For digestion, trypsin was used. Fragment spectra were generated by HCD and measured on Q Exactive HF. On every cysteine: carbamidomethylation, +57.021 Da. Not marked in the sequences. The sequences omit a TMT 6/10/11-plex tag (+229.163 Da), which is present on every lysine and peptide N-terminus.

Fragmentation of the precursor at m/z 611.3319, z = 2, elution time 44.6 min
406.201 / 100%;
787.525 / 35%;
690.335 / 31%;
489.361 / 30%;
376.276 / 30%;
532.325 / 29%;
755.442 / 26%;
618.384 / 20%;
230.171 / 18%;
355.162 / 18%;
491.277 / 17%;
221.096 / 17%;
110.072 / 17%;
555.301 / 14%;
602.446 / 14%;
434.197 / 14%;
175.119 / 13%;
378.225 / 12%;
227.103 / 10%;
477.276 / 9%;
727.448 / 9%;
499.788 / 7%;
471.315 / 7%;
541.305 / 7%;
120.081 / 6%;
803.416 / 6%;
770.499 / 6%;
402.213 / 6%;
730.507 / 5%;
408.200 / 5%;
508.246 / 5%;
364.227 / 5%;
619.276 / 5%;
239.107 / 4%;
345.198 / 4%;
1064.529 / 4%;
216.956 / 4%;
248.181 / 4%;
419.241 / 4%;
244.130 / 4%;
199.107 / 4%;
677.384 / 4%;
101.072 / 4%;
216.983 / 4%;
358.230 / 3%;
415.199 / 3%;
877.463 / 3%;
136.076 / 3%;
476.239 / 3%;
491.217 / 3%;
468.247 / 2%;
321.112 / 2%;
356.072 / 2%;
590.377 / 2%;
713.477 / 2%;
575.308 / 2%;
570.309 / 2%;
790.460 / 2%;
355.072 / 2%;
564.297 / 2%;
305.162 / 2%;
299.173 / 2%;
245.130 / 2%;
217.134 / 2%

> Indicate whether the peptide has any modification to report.
The answer is no.

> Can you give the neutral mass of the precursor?
The value is 1220.649 Da, the product of (m/z − 1.00728) and 2.

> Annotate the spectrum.
imm. F (120.081), y1 (175.119), intact tag (230.171), y2-NH3 (305.162), b1 (345.198), y3-NH3 (402.213), y3 (419.241), b2 (476.239), y4 (532.325), b3 (575.308), b4 (690.335), b5 (803.416), y7 (877.463)

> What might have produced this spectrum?
DMVDIPFR - very strong, 99%

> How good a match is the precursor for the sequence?
Computed m/z 611.3286, giving +5.4 ppm error.

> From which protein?
Exonuclease 3'-5' domain-containing protein 2 (Exd2, B2GUW4), residues 313 to 320.